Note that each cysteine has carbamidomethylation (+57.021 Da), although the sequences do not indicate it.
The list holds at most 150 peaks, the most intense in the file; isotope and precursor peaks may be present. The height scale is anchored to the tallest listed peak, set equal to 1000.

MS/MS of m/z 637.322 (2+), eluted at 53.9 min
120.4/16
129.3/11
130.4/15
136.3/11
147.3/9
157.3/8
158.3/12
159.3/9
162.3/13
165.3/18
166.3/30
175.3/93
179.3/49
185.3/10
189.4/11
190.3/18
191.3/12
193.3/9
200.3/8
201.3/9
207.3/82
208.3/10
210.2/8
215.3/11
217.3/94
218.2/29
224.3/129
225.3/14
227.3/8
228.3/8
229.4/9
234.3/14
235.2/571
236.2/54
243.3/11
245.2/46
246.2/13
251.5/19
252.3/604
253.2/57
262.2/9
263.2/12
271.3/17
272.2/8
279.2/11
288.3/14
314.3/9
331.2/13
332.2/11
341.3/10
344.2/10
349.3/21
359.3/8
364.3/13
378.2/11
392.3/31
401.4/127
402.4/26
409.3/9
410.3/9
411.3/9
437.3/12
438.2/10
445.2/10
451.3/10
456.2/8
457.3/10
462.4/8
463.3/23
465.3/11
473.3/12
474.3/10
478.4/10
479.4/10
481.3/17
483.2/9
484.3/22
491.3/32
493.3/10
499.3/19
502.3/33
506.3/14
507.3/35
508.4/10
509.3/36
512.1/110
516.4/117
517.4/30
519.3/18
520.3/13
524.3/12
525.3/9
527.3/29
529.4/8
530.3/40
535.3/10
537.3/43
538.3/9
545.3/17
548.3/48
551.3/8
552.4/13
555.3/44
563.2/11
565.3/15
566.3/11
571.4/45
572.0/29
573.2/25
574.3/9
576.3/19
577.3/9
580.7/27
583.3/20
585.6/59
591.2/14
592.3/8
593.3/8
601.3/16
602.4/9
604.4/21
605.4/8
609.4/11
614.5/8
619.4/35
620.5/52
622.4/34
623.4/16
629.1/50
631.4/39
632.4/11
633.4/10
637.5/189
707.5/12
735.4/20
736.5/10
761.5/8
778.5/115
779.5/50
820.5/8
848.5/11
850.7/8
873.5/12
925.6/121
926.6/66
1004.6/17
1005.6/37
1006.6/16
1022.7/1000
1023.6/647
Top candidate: NHPFFDDLLR (99%)
Calculated monoisotopic mass: 1272.6251 Da
Explained intensity: 61%
Cleavages seen: 7 of 9
Source protein: Uncharacterized protein (Tb10.26.0630, Q389K6)
Precursor neutral mass: 1272.629 Da
Stretches of unproven order: N1-H2
Annotation: y8 = 1022.7, y8 iso1 = 1023.6, b2 = 252.3, b2-NH3 = 235.2, a2 = 224.3, y3 = 401.4, y7 = 925.6, y4 = 516.4, y6 = 778.5, y8++ = 512.1, y1 = 175.3, y7 iso1 = 926.6, y6 iso1 = 779.5, y5 = 631.4, y8-NH3 = 1005.6, y4 iso1 = 517.4, y3 iso1 = 402.4, y7++ = 463.3, b3 = 349.3, y8-NH3 iso1 = 1006.6, y5 iso1 = 632.4

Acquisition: In terms of species, the sample is from Trypanosoma brucei. Recorded for this sample: strain: procyclic form 29-13; material: mitochondrial extract; extract: streptavidin pulldown of biotinylated proteins; genotype: RESC6-TurboID, RESC14 RNAi. The protease used was trypsin. Instrument = Orbitrap Fusion Lumos; fragmentation = HCD. The fragment scans are low resolution (about ±0.5 m/z).